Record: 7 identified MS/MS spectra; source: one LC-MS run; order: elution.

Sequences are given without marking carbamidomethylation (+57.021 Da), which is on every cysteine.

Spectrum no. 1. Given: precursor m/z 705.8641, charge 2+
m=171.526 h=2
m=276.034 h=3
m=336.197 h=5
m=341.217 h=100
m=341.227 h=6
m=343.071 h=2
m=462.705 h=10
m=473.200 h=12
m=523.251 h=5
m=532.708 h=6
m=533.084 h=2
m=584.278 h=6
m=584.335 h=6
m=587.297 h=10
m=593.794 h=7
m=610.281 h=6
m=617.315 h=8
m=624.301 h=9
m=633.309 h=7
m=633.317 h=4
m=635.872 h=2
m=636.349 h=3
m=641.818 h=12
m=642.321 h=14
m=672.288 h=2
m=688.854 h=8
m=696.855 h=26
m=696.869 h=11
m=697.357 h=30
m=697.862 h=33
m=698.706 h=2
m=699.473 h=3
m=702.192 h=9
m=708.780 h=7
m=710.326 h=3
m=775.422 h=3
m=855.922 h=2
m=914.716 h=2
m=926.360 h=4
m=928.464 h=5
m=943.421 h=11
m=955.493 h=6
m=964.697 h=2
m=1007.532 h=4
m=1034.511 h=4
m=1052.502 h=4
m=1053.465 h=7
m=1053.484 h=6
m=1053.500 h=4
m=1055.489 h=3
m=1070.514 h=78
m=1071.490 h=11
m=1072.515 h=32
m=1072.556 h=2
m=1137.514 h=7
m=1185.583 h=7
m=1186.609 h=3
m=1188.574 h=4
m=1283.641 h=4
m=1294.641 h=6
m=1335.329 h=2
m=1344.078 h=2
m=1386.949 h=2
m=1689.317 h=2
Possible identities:
* KPQENTEKDPPK - confident, 98%
Modifications: none
Intensity explained: 61%
Order not shown by the fragments: Q3-E4, N5-E7, P11-K12
Explained peaks:
ion	m/z
y3	341.22
b9	1070.51
precursor-NH3++ 13C	697.86
precursor-NH3++	697.36
precursor-H2O++	696.86
y11++ 13C	642.32
internal-QENT	473.20
y11++	641.82
b11-NH3++	624.30
y10	1185.58
y11-NH3++	633.31
y5	584.34
b9-NH3	1053.48
b10++	584.28
b8	955.49
b3-H2O	336.20
y8	928.46
b9-H2O	1052.50
b9-H2O 13C	1053.50

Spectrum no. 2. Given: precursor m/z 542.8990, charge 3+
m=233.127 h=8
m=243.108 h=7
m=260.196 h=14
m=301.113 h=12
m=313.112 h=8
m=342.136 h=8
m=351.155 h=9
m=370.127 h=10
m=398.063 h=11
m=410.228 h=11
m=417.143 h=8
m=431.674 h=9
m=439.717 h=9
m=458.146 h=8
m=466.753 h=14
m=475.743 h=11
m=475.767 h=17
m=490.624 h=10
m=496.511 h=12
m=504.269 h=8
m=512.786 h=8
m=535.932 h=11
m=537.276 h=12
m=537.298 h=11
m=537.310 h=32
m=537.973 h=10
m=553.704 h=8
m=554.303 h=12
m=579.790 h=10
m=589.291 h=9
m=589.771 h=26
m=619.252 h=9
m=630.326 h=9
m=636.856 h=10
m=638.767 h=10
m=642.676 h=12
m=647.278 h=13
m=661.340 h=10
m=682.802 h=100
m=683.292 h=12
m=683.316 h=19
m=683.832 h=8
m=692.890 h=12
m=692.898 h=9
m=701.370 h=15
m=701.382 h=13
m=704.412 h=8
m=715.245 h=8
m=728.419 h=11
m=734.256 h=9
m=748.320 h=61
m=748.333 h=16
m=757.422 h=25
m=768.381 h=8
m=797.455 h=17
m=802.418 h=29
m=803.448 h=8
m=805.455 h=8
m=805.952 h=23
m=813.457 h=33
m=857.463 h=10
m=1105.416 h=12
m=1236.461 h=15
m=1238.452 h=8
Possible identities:
* MMADNADKMDEDLK - confident, 99%
Modifications: none
Intensity explained: 29%
Order not shown by the fragments: N5-D7, K8-D10, E11-D12, L13-K14
Explained peaks:
ion	m/z
y12++	682.80
y13++	748.32
y10++	589.77
y2	260.20
y11++	647.28
internal-ADN	301.11
b10-H2O	1105.42
y11-NH3++	638.77
y7++	439.72
b10-NH3++	553.70
y4	504.27

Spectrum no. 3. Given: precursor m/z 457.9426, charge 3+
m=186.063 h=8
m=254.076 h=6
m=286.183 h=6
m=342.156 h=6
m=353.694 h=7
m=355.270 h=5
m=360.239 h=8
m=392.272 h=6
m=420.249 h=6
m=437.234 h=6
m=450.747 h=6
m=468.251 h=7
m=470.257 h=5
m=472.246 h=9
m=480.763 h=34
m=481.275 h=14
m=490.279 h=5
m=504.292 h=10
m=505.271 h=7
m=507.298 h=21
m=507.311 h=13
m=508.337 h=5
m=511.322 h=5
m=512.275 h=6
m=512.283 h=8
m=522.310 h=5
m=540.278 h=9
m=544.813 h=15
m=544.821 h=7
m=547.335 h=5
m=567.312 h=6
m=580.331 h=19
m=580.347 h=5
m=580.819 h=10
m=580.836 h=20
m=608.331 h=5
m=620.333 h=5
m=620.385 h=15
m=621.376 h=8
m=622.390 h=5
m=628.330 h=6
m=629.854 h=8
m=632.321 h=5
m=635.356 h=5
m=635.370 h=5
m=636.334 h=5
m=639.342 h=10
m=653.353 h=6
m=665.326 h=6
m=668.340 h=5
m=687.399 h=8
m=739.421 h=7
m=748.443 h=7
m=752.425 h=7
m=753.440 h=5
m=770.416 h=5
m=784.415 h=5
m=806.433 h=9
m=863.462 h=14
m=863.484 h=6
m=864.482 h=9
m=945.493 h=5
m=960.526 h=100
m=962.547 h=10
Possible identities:
* LVAKPDQLFGKR - confident, 99%
Modifications: none
Intensity explained: 45%
Order not shown by the fragments: G10-R12
Explained peaks:
ion	m/z
y8	960.53
y8++	480.76
y4	507.30
y10++ 13C	580.84
y10++	580.33
y5	620.39
y9++	544.81
y8-NH3++	472.25
y3	360.24
y6	748.44
b7	752.43
y2-NH3	286.18
y11+++	420.25
y7	863.48
y4-NH3	490.28

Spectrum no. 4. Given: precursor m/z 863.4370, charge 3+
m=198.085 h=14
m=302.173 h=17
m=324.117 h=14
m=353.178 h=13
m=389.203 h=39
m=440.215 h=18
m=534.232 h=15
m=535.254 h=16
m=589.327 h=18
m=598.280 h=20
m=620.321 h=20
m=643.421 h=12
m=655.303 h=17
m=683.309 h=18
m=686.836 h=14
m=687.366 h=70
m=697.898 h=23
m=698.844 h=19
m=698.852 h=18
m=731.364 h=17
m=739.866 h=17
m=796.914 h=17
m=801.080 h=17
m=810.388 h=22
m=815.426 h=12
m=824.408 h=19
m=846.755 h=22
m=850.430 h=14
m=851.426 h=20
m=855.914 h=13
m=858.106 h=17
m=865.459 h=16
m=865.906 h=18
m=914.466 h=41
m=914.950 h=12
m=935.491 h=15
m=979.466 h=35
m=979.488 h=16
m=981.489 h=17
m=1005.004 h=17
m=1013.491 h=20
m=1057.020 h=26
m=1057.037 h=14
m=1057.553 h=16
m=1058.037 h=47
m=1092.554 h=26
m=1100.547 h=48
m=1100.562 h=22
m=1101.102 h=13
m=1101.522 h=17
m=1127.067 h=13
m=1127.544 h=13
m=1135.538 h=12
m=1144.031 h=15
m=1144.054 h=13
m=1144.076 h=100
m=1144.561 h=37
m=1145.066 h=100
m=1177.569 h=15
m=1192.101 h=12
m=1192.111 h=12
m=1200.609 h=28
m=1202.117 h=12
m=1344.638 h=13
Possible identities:
* STISSSQAPTHGIQTIEYPSDGAIK - probable, 90%
Modifications: none
Intensity explained: 26%
Order not shown by the fragments: S1-T2, S6-T15, P19-K25
Explained peaks:
ion	m/z
y7	687.37
y21++	1100.55
b4	389.20
y9	979.47
y23++	1200.61
y10	1092.55
b16-NH3++	796.91
b3	302.17
b15-H2O++	739.87
y19-NH3++	1005.00
y8	850.43
y20++	1057.04
y22++	1144.05
y23-NH3++	1192.10
y22-NH3++	1135.54

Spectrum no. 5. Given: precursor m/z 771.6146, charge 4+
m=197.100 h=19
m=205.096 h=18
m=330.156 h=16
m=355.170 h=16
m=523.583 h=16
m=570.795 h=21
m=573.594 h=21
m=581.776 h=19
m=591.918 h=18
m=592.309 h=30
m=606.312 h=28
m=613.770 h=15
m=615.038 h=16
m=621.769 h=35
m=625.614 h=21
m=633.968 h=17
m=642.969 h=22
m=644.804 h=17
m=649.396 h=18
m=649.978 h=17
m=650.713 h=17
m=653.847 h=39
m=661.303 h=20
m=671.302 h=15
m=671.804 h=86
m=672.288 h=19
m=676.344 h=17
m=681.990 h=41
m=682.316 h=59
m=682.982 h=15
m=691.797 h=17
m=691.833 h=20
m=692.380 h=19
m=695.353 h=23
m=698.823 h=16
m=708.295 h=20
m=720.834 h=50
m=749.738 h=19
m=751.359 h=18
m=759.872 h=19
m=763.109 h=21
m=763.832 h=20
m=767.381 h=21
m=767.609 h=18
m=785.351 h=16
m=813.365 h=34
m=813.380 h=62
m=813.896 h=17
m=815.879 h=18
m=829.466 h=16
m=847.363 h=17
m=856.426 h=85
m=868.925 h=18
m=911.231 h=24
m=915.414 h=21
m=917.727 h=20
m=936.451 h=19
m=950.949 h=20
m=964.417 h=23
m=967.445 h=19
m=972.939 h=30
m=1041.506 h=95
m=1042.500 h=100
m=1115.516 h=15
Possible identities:
* HNM[Oxidation]KPEECTVVVQGFGNVGQYTCLTAK - probable, 90%
Modifications: oxidation on M3
Intensity explained: 34%
Order not shown by the fragments: H1-V10, F15-G16, G19-Q20, Y21-T22, C23-K27
Explained peaks:
ion	m/z
y9 13C	1042.50
y9	1041.51
y7	856.43
b14++	813.38
b12++	720.83
b10++	621.77
y5	592.31
y10++	570.80
b16++	915.41
y8-NH3	967.45
y6-NH3	676.34
y15-NH3++	813.90
b13+++	523.58
b11++	671.30

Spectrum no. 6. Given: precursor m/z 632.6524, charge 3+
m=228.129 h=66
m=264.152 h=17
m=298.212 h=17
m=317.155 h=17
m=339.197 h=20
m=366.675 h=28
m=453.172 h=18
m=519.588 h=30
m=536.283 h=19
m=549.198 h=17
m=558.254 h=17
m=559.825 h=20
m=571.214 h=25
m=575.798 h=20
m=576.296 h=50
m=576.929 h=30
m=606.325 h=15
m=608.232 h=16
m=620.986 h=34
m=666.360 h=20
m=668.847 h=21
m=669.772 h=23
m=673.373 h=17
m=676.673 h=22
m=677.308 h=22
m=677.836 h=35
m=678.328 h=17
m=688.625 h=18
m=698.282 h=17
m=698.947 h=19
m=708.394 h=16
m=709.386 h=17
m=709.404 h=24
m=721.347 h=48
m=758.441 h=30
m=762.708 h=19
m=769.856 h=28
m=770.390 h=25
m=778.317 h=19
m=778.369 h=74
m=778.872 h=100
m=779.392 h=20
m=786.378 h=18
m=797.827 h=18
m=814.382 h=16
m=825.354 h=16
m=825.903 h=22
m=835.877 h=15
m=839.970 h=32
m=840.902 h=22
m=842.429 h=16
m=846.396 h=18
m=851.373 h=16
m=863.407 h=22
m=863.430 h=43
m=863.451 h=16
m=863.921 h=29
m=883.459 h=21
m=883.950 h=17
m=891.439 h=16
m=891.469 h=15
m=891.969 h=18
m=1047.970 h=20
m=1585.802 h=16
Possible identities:
* GIGINSDQLDEILHESR - probable, 90%
Modifications: none
Intensity explained: 24%
Order not shown by the fragments: G1-I2, G3-I4, D7-D10, E11-R17
Explained peaks:
ion	m/z
y13++ 13C	778.87
y13++	778.37
y12++	721.35
y15++	863.43
y11++	677.84
y13-NH3++	769.86
y14-H2O++	825.90
y7	883.46

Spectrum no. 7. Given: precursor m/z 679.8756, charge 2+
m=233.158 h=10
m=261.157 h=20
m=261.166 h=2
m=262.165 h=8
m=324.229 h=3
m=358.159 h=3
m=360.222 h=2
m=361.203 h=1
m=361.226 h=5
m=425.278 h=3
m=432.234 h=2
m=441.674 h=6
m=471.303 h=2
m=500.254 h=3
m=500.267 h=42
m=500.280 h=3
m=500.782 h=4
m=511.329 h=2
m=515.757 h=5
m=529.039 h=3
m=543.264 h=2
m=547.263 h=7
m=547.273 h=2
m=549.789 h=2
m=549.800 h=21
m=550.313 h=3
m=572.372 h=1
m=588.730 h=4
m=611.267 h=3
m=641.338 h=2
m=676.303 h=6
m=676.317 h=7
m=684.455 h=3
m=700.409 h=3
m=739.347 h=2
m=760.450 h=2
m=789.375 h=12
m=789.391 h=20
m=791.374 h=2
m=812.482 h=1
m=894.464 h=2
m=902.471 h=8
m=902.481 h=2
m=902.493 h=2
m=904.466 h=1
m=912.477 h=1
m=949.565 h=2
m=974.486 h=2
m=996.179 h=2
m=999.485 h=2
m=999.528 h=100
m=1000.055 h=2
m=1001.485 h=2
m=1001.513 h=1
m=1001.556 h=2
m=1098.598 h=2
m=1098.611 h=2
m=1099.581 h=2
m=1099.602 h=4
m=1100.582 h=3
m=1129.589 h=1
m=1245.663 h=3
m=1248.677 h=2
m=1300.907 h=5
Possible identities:
* IFVPILEDAWR - confident, 99%
Modifications: none
Intensity explained: 62%
Order not shown by the fragments: W10-R11
Explained peaks:
ion	m/z
y8	999.53
y8++	500.27
y9++	549.80
y6	789.39
b2	261.16
y7	902.47
y4	547.26
y5	676.30
internal-PIL	324.23
y10	1245.66
internal-LED	358.16
y9	1098.60
y3	432.23
b3	360.22
y2	361.20
b7	812.48

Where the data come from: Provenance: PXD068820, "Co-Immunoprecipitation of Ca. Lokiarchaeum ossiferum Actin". Organism: Candidatus Lokiarchaeum ossiferum. Conditions of this sample: material: formaldehyde-crosslinked cell lysate; treatment: anti-Lokiactin antibody pull-down; extract: immunoprecipitation, on-bead digest. Digestion: trypsin. Spectra from timsTOF HT.